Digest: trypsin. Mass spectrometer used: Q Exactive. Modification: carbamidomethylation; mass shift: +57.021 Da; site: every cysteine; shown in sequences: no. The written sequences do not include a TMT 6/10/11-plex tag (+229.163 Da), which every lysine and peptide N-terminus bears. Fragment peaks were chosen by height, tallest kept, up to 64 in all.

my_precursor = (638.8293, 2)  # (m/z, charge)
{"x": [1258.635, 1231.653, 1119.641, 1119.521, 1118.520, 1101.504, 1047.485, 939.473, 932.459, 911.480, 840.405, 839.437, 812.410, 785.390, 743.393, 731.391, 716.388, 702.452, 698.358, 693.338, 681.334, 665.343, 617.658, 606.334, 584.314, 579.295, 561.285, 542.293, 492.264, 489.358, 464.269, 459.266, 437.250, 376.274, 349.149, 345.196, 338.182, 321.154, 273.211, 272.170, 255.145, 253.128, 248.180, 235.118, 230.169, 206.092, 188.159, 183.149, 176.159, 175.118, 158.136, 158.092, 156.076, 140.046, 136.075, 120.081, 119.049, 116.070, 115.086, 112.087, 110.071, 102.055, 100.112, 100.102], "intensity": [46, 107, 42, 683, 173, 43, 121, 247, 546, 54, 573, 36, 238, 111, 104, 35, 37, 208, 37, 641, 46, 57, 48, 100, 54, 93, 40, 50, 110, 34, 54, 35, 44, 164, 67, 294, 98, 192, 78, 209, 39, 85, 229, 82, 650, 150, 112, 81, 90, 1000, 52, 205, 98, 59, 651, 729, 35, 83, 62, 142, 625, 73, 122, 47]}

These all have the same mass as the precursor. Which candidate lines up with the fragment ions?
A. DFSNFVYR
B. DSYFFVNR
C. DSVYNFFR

A
The b and y ion matches total 13 for A, 3 for B and 3 for C.

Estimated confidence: near certain, 99%
Ions assigned: 112.087: imm(R-NH3); 120.081: imm(F); 136.075: imm(Y); 158.092: y1-NH3; 175.118: y1; 230.169: whole tag; 321.154: y2-NH3; 338.182: y2; 345.196: b1; 349.149: internal FSN; 437.250: y3; 464.269: a2; 492.264: b2; 561.285: b3-H2O; 579.295: b3; 584.314: y4; 665.343: a4; 681.334: y5-NH3; 693.338: b4; 698.358: y5; 785.390: y6; 812.410: a5; 840.405: b5; 911.480: a6; 932.459: y7; 939.473: b6